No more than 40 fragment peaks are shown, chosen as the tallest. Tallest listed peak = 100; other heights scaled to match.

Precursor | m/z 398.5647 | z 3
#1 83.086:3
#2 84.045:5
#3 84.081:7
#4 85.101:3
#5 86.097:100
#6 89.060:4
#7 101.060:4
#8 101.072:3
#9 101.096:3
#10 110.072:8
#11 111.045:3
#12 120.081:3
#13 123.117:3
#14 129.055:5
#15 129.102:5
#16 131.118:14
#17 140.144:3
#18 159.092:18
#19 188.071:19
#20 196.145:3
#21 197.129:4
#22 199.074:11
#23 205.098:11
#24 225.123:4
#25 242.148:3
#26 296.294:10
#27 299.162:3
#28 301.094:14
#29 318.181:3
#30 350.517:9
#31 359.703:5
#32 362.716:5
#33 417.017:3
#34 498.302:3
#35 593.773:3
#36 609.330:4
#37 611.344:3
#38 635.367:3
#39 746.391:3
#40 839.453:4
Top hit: LQLDIRHLW (confident)
Modifications: none; Mass error: +0.5 ppm; Intensity explained: 53%; Cleavages seen: 6 of 8; From protein: Condensin complex subunit 1 (NCAPD2, Q15021); Location: 177-185; Protein's organism: Homo sapiens; Stretches of unproven order: L1-Q2, R6-H7
Identified fragments:
84.05	immonium Q-NH3
86.10	immonium L/I
101.07	immonium Q
110.07	immonium H
159.09	immonium W
205.10	y(1)
225.12	b(2)-NH3
242.15	b(2)
318.18	y(2)
362.72	y(5)²⁺
498.30	internal LDIR
611.34	y(4)
839.45	y(6)

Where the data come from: Source species: Homo sapiens. The sample: material: kidney tumour tissue; clinical group: renal cell carcinoma; extract: HLA class I immunopeptides (W6/32 immunoprecipitation); fraction: 8. There was no protease digestion in this experiment. The instrument was Q Exactive HF.